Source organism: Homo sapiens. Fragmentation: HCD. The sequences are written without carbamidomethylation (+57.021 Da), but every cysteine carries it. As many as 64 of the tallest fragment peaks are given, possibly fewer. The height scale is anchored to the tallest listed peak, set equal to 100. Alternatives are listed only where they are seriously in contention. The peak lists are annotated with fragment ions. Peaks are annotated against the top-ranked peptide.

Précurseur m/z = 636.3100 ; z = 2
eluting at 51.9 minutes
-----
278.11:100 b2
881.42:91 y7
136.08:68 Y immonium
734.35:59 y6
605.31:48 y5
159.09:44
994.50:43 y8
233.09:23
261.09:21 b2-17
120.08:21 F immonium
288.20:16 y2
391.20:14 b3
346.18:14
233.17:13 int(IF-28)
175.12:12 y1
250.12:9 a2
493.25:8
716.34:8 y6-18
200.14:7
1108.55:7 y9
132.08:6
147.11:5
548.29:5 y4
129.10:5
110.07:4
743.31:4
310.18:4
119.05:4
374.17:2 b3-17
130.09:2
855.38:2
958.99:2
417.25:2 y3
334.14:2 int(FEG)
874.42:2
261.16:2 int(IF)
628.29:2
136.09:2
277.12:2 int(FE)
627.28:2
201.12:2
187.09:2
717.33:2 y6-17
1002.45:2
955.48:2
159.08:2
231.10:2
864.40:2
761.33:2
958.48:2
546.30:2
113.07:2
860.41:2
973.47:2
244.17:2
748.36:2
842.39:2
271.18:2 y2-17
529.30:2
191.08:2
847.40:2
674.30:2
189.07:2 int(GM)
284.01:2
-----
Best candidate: YNIFEGMELR, probability 99%
Molecular formula: C57H86N14O17S
Mass error: +3.0 ppm
Intensity explained: 75%
From protein: Dihydropyrimidinase-related protein 3 (DPYSL3, Q14195)
Location: 431-440
Species: Homo sapiens
Observed mass: 1270.605 Da